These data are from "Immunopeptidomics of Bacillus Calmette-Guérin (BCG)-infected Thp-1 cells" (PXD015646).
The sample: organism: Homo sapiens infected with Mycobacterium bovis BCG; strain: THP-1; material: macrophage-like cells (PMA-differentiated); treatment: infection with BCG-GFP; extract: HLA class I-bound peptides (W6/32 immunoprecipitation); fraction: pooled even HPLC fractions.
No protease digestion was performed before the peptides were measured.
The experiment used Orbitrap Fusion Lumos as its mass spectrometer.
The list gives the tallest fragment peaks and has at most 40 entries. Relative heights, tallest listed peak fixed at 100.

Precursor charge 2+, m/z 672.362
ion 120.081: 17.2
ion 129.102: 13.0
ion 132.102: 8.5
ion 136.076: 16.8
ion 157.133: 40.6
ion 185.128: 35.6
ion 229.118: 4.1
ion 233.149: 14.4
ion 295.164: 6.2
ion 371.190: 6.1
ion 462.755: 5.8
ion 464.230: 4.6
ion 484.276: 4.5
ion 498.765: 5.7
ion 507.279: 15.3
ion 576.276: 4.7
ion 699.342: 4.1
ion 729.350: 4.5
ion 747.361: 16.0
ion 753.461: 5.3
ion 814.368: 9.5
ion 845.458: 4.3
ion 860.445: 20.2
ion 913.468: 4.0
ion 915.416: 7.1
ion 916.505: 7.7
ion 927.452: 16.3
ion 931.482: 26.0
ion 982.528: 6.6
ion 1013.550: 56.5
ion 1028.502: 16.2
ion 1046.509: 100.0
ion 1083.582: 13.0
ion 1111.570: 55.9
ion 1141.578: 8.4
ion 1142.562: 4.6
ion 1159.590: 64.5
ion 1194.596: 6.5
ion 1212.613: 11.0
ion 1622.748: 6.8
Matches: {"ALIDALRDNETL": "very strong, 99%"}
Mods: none
Monoisotopic mass: 1342.7092 Da
Share of listed intensity explained: 68%
Bond coverage: 9 of 11
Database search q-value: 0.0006
Protein: Tropomodulin-3 (TMOD3, Q9NYL9)
Location: 274-285
Neutral mass: 1342.709 Da
Residues the ladder does not order: A1-L2, D8-N9
Peak annotations:
  132.102 y1
  233.149 y2
  747.361 y6
  860.445 y7
  931.482 y8
  1046.509 y9
  1159.590 y10
  185.128 b2
  484.276 b5
  753.461 b7
  982.528 b9
  1111.570 b10
  1212.613 b11
  729.350 y6-H2O
  913.468 y8-H2O
  1028.502 y9-H2O
  1141.578 y10-H2O
  1142.562 y10-NH3
  157.133 a2
  1083.582 a10
  229.118 int(ID)